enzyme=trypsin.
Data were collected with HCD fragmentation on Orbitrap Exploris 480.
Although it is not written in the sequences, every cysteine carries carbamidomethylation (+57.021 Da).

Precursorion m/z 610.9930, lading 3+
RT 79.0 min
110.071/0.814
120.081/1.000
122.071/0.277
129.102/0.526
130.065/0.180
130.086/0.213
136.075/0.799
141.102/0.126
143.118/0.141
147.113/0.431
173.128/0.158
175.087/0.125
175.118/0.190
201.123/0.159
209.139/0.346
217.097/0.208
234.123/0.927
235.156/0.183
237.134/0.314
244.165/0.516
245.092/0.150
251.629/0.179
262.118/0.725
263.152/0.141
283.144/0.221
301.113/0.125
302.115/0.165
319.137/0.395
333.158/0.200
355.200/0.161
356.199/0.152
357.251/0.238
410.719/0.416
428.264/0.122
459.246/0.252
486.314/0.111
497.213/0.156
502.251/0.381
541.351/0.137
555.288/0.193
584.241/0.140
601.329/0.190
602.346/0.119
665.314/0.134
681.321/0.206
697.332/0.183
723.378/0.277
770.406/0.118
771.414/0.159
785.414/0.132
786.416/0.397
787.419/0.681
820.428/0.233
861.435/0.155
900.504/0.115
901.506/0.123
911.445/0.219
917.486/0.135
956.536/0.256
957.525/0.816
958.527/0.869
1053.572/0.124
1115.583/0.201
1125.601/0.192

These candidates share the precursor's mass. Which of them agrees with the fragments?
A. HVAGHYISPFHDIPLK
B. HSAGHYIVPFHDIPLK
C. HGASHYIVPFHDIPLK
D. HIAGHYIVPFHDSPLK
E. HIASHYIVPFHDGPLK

A, which is HVAGHYISPFHDIPLK. b and y ion matches: 9 for A, 4 for B, 4 for C, 2 for D and 2 for E.

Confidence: 99%
Fragment matches: 110.071 -> H immonium | 120.081 -> F immonium | 129.102 -> y1-H2O | 130.086 -> y1-NH3 | 136.075 -> Y immonium | 147.113 -> y1 | 209.139 -> a2 | 237.134 -> b2 | 251.629 -> b5²⁺ | 333.158 -> b6²⁺ | 357.251 -> y3 | 497.213 -> internal-PFHD | 502.251 -> b5 | 665.314 -> b6 | 681.321 -> b12²⁺ | 1053.572 -> y9